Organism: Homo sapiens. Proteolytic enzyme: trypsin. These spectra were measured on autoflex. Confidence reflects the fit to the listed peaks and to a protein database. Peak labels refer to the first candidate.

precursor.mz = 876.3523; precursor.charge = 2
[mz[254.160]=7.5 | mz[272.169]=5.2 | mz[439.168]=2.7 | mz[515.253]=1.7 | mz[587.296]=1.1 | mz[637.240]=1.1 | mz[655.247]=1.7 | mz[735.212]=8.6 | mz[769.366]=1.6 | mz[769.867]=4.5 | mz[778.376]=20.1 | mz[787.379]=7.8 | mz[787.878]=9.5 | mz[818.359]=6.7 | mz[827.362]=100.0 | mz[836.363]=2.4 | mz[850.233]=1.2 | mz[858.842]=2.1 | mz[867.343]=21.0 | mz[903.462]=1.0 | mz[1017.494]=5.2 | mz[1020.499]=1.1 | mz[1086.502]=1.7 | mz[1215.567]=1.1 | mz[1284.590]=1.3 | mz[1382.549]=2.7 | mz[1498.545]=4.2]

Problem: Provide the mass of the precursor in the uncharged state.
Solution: 1750.690 Da, i.e. (m/z − 1.00728) × 2.

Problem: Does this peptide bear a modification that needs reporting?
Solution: Yes, this peptide has phosphorylation on S11 and phosphorylation on S13.

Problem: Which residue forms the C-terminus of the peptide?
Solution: R, that is, arginine.

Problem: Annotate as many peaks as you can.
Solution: y2 at 272.169, y3 at 439.168, y5 at 735.212, y6 at 850.233, y13 at 1498.545, b2 at 254.160, b5 at 515.253, b10 at 1017.494, y5-H3PO4 at 637.240, b11-H3PO4 at 1086.502, b12-H3PO4 at 1215.567, b13-H3PO4 at 1382.549, p-H3PO4++ at 827.362, p-H2O++ at 867.343

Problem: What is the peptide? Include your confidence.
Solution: RPSSSASTKDS(ph)ES(ph)PR
Confidence in the match: confident

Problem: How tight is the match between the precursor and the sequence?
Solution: Since the calculated m/z is 876.3535, the error works out to -1.4 ppm.

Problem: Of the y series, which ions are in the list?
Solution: y2, y3, y5, y6 and y13.

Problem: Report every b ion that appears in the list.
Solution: b2, b5 and b10.